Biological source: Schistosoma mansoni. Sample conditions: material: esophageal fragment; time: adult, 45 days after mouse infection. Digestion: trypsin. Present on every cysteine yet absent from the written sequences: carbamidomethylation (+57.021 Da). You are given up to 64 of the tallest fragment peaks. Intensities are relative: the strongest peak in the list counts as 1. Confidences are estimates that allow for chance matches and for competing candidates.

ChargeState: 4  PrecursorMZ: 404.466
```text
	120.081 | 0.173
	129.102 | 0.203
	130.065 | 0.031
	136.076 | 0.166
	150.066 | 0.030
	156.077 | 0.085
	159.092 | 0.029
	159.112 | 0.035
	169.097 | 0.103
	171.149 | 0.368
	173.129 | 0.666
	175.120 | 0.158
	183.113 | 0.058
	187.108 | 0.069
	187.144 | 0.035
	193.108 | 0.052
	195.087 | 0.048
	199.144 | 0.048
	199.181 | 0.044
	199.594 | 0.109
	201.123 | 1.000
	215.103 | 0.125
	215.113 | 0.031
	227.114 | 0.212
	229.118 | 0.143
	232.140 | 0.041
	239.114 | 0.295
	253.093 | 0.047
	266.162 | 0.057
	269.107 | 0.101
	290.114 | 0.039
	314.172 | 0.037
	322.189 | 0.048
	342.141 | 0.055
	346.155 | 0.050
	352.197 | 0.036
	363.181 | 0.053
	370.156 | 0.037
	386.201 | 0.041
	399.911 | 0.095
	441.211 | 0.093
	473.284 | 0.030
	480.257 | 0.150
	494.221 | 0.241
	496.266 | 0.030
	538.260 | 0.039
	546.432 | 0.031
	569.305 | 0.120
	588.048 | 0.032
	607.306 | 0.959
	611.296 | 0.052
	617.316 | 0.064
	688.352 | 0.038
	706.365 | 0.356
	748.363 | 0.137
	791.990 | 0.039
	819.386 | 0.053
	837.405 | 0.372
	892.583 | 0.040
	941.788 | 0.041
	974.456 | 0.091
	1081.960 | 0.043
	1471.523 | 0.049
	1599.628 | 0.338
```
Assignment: VVDLITHMHKVDHA
Conf.: secure, 99%
Calculated mass: 1613.8348 Da
Bonds covered: 10 of 13
Source protein: Glyceraldehyde-3-phosphate dehydrogenase (P20287)
Taxon: Schistosoma mansoni
Measured neutral mass: 1613.835 Da
Stretches of unproven order: H13-A14
Fragment annotation: a2 = 171.149 | b2 = 199.144 | y2 = 227.114 | b3 = 314.172 | y3 = 342.141 | int. ITH = 352.197 | int. THM = 370.156 | y4 = 441.211 | int. HKVD = 480.257 | y9 2+ = 538.260 | y5 = 569.305 | y6-H2O = 688.352 | y6 = 706.365 | y7 = 837.405 | y8 = 974.456